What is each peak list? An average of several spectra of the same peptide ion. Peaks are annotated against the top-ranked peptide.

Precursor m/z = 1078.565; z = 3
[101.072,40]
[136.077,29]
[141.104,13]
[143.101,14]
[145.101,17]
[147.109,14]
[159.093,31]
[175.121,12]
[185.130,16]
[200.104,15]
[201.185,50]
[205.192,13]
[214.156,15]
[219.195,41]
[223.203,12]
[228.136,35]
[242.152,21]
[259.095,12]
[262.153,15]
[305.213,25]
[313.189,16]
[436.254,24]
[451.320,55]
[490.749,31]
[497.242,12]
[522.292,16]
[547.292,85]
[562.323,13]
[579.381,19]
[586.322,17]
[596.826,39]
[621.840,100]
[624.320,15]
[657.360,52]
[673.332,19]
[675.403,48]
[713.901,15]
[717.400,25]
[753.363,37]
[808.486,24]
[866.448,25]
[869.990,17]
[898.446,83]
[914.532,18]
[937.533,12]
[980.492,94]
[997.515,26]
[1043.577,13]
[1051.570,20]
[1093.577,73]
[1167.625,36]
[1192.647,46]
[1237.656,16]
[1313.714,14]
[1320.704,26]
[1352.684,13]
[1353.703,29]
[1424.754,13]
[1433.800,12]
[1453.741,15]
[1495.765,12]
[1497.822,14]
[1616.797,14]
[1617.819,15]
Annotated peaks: 451.320: y1, 579.381: y2, 808.486: y4, 937.533: y5, 1051.570: y6, 1237.656: y7, 1352.684: y8, 1453.741: y9, 1616.797: y10, 436.254: b1, 624.320: b3, 753.363: b4, 866.448: b5, 980.492: b6, 1093.577: b7, 1192.647: b8, 1320.704: b9, 1433.800: b10, 101.072: immonium Q, 136.077: immonium Y, 159.093: immonium W, 305.213: intact tag, 1617.819: y10 13C
Candidates:
1. [+304.2054]-MGMELNLVQLIAYTDWNETQQK[+304.2054] (prob. 0.99)
PTMs: an iTRAQ 8-plex tag on the N-terminus and an iTRAQ 8-plex tag on K22
Formula: C129[13C]14H229N35[15N]2O43S2
Order taken from the database: G2-M3, I11-A12, T19-Q20

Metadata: Source species: Escherichia coli. Frag. method: HCD.